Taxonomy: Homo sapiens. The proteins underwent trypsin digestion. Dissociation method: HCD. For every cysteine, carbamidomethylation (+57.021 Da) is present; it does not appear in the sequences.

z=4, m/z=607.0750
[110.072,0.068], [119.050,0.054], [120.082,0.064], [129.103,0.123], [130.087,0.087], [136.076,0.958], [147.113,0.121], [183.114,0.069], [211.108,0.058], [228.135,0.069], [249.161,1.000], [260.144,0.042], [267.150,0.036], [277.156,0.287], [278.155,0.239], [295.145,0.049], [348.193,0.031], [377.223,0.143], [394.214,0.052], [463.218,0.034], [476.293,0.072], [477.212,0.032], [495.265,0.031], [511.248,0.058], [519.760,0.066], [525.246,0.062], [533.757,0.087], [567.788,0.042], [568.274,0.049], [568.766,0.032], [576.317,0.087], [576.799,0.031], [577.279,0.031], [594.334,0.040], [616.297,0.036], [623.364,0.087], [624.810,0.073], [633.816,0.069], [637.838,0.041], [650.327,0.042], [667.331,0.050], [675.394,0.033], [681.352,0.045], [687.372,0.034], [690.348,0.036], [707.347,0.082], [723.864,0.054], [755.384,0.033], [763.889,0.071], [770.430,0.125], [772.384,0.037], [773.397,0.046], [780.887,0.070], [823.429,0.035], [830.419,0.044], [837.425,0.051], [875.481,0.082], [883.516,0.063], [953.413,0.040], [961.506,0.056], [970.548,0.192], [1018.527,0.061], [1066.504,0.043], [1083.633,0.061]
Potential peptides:
1) IYLNGDGTGRGTHLSLFFVVMK (prob. 0.99)
PTMs: none
Elemental formula: C111H173N29O30S
Calculated monoisotopic mass: 2424.2624 Da
Share of listed intensity explained: 69%
Backbone bonds with an ion: 13 of 21
Measured neutral mass: 2424.271 Da
Residues the ladder does not order: I1-Y2, G5-D6, G7-H13
Assigned peaks: 147.113 (y1), 278.155 (y2), 377.223 (y3), 476.293 (y4), 623.364 (y5), 770.430 (y6), 883.516 (y7), 970.548 (y8), 1083.633 (y9), 875.481 (y16^2), 961.506 (y18^2), 1018.527 (y19^2), 277.156 (b2), 129.103 (y1-18), 130.087 (y1-17), 260.144 (y2-18), 249.161 (a2), 228.135 (internal LN), 267.150 (internal FF-28), 295.145 (internal FF), 348.193 (internal SLF), 394.214 (internal FFV), 495.265 (internal SLFF), 110.072 (immonium H), 120.082 (immonium F), 136.076 (immonium Y)